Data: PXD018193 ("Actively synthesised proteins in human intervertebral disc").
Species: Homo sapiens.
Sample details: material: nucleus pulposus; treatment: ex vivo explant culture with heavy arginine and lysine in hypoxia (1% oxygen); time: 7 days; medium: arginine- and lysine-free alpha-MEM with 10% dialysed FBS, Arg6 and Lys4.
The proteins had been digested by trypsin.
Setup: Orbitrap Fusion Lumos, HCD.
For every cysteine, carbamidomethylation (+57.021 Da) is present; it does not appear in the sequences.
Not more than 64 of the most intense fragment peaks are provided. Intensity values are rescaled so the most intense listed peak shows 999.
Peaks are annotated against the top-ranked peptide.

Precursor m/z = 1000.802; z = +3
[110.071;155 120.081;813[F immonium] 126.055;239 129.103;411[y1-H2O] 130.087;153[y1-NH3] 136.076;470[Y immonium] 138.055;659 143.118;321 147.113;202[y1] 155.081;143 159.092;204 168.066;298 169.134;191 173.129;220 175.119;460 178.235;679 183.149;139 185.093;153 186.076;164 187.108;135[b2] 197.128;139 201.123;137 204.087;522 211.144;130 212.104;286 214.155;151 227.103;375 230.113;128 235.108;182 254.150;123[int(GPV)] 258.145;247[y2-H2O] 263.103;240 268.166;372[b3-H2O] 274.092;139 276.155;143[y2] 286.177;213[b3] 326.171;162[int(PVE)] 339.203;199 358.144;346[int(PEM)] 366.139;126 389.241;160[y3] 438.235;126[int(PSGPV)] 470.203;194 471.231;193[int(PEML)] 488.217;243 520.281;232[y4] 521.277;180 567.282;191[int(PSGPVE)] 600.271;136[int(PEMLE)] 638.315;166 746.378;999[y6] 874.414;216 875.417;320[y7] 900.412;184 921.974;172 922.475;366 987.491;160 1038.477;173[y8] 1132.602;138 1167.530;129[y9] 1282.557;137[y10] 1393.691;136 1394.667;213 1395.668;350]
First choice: VSVVANTPSGPVEAFDFDEYQ[+0.9840]PEMLEK isolated at M+1
Match confidence: fairly high, 85%
Modifications: deamidation on Q21
Intensity explained: 41%
Protein match: Collagen alpha-3(VI) chain (COL6A3, P12111)
Residues: 1887-1913